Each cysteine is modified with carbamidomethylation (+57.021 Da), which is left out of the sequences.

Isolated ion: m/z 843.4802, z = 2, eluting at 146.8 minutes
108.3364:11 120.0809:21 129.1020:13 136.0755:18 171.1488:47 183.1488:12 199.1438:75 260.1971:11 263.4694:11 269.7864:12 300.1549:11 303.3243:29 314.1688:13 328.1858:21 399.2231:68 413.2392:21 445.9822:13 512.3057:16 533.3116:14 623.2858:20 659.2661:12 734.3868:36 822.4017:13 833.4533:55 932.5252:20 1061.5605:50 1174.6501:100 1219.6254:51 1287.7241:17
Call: VVEAIIEVVNSCILK (99%)
Mods: only the fixed ones | Calculated mass: 1684.9433 Da | Precursor mass error: +1.5 ppm | Matched intensity: 73% | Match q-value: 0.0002 | Measured neutral mass: 1684.946 Da
Assignments: 1174.6501 = y10, 199.1438 = b2, 399.2231 = b4, 833.4533 = y7, 1061.5605 = y9, 171.1488 = a2, 734.3868 = y6, 328.1858 = b3, 413.2392 = VEAI internal, 932.5252 = y8, 1287.7241 = y11, 512.3057 = b5, 533.3116 = y4, 314.1688 = EAI internal, 129.1020 = y1-H2O, 300.1549 = VEA internal, 260.1971 = y2

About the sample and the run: Sample origin: Nautilia sp. PV-1. Digestion: trypsin. For these measurements the instrument was Q Exactive HF.